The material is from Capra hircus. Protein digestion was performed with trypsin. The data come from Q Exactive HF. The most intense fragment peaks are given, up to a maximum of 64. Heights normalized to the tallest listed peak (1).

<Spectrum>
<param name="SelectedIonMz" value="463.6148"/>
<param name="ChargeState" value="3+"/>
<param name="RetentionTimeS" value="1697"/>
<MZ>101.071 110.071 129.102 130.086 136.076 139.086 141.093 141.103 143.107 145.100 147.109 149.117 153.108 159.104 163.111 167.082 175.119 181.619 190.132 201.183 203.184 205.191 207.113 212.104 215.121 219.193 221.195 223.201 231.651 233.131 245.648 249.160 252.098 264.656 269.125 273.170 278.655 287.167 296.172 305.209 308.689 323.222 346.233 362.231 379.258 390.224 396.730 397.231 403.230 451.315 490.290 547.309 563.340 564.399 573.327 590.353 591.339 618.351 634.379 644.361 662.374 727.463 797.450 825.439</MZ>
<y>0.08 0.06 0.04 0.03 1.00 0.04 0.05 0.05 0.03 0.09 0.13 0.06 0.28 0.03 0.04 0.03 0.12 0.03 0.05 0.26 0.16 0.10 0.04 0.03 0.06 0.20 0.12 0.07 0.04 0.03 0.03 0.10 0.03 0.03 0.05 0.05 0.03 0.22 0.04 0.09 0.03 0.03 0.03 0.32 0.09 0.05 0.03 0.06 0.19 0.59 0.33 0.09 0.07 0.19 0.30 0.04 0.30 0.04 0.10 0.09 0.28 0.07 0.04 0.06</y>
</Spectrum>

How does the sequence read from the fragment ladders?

The neutral mass calculated from the precursor m/z 463.6148 and charge 3+ is 1387.823 Da.

Starting from water plus a proton (19.018), the y series reads from the C-terminus:
y1 451.315: +432.297 = K(+304.21)
y2 564.399: +113.084 = L/I
y3 727.463: +163.064 = Y
Subtracting the last y ion from MH+: 661.37 = an open gap

b ions read from the N-terminal end; the starting point is a proton (1.007):
b1 362.231: +361.224 = G with the terminal +304.21
b2 490.290: +128.059 = Q
b3 591.339: +101.049 = T
b4 662.374: +71.035 = A
b5 825.439: +163.065 = Y
Last b ion to whole peptide (MH+, less water): 545.38 = possibly K(+304.21) + L/I (order not shown)

Result: (+304.21)-GQTAYIK(+304.21), 1387.828 Da (calculated). Note that the steps do not separate L from I.

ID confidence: near certain, 99%
Ion assignments: 136.076 is imm. Y, 451.315 is y(1), 490.290 is b(2), 362.231 is b(1), 573.327 is b(3)-H2O, 591.339 is b(3), 662.374 is b(4), 564.399 is y(2), 634.379 is a(4), 305.209 is tag ion, 644.361 is b(4)-H2O, 101.071 is imm. Q, 727.463 is y(3), 563.340 is a(3), 825.439 is b(5)